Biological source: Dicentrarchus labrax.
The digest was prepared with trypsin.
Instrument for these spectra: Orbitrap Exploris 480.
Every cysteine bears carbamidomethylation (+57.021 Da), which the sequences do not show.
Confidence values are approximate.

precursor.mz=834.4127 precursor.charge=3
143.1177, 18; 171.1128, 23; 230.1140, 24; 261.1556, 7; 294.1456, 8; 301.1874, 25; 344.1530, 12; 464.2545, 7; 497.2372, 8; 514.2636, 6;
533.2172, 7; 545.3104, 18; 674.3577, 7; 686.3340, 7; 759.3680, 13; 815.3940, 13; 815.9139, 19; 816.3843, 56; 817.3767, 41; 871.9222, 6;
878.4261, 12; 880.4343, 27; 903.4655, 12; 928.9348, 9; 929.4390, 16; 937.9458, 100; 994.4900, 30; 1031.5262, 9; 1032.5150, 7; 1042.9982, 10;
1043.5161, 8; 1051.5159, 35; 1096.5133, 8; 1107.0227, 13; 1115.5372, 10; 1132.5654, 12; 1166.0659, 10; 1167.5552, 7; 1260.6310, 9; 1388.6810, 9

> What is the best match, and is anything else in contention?
- VATQNIN[Deamidated]ELEQQTQTQQRENK: 99%

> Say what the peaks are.
937.9458 (y15(2+)), 1051.5159 (y17(2+)), 994.4900 (y16(2+)), 880.4343 (y14(2+)), 230.1140 (internal TQ), 171.1128 (b2), 815.9139 (y13(2+)), 143.1177 (a2), 929.4390 (y15-NH3(2+)), 759.3680 (y12(2+)), 1107.0227 (y18-NH3(2+)), 903.4655 (y7), 1132.5654 (y9), 1042.9982 (y17-NH3(2+)), 1115.5372 (y18(2+)), 1166.0659 (y19(2+)), 1260.6310 (y10), 928.9348 (y15-H2O(2+)), 1031.5262 (y8), 1388.6810 (y11), 497.2372 (b5-NH3), 1096.5133 (b10-NH3), 686.3340 (y11-NH3(2+)), 261.1556 (y2), 674.3577 (y5), 514.2636 (b5), 871.9222 (y14-NH3(2+))